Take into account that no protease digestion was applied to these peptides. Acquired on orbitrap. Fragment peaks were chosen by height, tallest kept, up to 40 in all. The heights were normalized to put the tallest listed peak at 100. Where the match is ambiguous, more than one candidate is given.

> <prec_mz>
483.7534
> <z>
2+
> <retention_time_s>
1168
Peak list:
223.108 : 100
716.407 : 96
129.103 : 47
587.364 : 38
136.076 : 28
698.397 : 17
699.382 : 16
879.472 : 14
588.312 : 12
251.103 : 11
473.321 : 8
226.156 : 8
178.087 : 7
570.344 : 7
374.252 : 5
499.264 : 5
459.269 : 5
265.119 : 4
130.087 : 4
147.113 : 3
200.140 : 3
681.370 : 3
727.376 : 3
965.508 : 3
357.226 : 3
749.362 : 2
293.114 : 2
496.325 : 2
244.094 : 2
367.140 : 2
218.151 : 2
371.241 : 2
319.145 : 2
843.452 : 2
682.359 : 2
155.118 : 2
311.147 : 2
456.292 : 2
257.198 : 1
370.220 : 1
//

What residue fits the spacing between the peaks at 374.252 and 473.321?
The distance between the peaks is 99.069, which fits the residue mass of valine (V), 99.068.

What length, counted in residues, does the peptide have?
It contains 8 residues.

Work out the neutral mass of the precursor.
965.492 Da, which is the difference m/z − 1.00728 multiplied by 2.

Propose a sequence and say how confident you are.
{"SYENVRAK": "very strong"}

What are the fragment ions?
* 129.103 = y1-H2O
* 130.087 = y1-NH3
* 136.076 = imm(Y)
* 147.113 = y1
* 200.140 = y2-H2O
* 218.151 = y2
* 223.108 = a2
* 244.094 = internal EN
* 251.103 = b2
* 265.119 = internal YE-CO
* 293.114 = internal YE
* 357.226 = y3-NH3
* 370.220 = internal NVR
* 374.252 = y3
* 456.292 = y4-NH3
* 473.321 = y4
* 499.264 = internal ENVR
* 587.364 = y5
* 698.397 = y6-H2O
* 699.382 = y6-NH3
* 716.407 = y6
* 749.362 = b6
* 879.472 = y7

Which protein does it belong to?
Ras-related C3 botulinum toxin substrate 2 (RAC2, P15153), residues 89 to 96.